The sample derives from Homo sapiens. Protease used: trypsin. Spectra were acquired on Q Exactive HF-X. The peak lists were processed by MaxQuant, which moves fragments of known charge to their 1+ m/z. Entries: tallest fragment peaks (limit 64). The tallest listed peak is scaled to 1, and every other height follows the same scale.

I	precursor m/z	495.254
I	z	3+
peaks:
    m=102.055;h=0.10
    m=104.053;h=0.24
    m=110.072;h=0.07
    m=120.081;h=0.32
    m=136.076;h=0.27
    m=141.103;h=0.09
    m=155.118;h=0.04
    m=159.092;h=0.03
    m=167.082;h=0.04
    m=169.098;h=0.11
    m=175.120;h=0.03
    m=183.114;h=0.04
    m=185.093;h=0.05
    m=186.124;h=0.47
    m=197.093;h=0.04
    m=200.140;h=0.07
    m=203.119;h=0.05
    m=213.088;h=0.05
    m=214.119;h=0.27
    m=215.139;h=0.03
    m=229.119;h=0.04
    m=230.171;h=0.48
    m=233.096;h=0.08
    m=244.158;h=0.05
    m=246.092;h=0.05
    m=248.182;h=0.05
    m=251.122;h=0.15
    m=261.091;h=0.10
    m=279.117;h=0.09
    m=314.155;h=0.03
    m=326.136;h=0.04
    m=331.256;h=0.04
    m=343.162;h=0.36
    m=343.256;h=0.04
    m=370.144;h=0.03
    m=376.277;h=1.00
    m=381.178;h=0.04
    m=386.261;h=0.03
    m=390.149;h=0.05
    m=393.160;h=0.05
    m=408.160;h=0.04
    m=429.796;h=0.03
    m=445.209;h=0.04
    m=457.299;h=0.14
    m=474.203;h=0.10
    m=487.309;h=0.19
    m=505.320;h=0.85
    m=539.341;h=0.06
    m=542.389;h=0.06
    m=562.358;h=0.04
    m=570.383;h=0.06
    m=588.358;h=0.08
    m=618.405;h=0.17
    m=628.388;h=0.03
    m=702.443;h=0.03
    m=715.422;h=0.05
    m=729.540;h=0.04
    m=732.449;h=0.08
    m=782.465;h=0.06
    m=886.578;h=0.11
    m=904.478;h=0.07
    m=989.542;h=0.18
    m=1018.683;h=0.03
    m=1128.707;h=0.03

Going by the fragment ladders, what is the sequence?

The precursor at m/z 495.254, charge 3+, has a neutral mass of 1482.740 Da.

y ladder as read from the C-terminus, with water plus a proton (19.018) as the base:
y1 376.277: +357.259 = K(+229.16)
y2 505.320: +129.043 = E
y3 618.405: +113.085 = L/I
y4 732.449: +114.044 = N
Between the last y ion and the whole peptide (MH+): 751.30 = a stretch that the mass alone does not identify

Stepping through the b ions from the N-terminus, beginning from a proton (1.007):
b2 214.119: +213.112 = a gap that fits G + R, or N + V (order open)
b3 343.162: +129.043 = E
b4 474.203: +131.041 = M

Given the precursor mass, the b ion at 474.203 and the y ion at 732.449 break bonds that are 278.10 apart: a gap that fits D + Y, or F + M (order open)

Sequence with mass gaps: <gap 213.112>EM<gap 278.10>NLEK[+229.1629]. Any L could be I.

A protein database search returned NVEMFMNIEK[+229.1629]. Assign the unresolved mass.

NV accounts for the 213.112 gap (calc. 213.111).
FM accounts for the 278.10 gap (calc. 278.109).
Calculated mass 1482.741 Da; observed 1482.740 Da.

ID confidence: high, 99%
Matched peaks: 102.055 -> imm E, 104.053 -> imm M, 120.081 -> imm F, 186.124 -> a2, 197.093 -> b2-NH3, 214.119 -> b2, 229.119 -> int. VE, 230.171 -> whole tag, 233.096 -> int. EM-CO, 244.158 -> y2-H2O++, 246.092 -> int. MN, 251.122 -> int. MF-CO, 261.091 -> int. EM, 279.117 -> int. MF, 326.136 -> b3-NH3, 343.162 -> b3, 376.277 -> y1, 390.149 -> int. EMF-H2O, 393.160 -> int. FMN, 408.160 -> int. EMF, 474.203 -> b4, 487.309 -> y2-H2O, 505.320 -> y2, 618.405 -> y3, 715.422 -> y4-NH3, 732.449 -> y4